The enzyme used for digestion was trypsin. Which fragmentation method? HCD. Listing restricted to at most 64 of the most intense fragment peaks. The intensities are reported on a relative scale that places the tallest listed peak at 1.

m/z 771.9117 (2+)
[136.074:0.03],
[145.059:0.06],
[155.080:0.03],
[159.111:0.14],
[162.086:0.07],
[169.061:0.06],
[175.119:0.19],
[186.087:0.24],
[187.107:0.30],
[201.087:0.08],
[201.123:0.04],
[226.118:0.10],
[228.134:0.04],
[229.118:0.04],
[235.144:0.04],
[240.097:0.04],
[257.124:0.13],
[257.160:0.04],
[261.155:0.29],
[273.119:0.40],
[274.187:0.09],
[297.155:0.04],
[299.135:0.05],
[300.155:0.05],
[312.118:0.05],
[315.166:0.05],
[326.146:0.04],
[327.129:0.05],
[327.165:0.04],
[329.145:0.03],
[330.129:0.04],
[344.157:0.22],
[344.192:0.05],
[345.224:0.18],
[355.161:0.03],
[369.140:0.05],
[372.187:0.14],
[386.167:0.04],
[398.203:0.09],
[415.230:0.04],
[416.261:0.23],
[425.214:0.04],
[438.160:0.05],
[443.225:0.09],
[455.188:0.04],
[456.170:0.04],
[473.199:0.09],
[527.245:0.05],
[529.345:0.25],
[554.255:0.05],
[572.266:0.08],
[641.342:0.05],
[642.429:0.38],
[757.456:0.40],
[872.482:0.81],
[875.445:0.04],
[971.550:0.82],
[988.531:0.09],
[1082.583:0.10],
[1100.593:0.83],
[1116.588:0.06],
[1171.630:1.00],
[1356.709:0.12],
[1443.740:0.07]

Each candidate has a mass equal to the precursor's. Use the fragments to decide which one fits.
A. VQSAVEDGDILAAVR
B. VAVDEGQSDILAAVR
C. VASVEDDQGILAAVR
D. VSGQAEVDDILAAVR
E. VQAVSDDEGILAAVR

D. The number of matched b and y ions is 10 for A, 8 for B, 7 for C, 17 for D and 8 for E.

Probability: 99%
Fragment matches: y1 175.119, y2 274.187, y3 345.224, y4 416.261, y5 529.345, y6 642.429, y7 757.456, y8 872.482, y9 971.550, y10 1100.593, y11 1171.630, y13 1356.709, y14 1443.740, b2 187.107, b4 372.187, b5 443.225, b6 572.266, y2-NH3 257.160, y10-H2O 1082.583, y12-H2O²⁺ 641.342, b3-H2O 226.118, b4-NH3 355.161, b5-H2O 425.214, b6-H2O 554.255, a2 159.111, a4 344.192, a5 415.230, internal-SG 145.059, internal-GQ 186.087, internal-AE 201.087, internal-EV-CO 201.123, internal-EV 229.118, internal-GQA 257.124, internal-SGQ 273.119, internal-AEV 300.155, internal-QAE 329.145, internal-VDD 330.129, internal-SGQA 344.157, internal-GQAE 386.167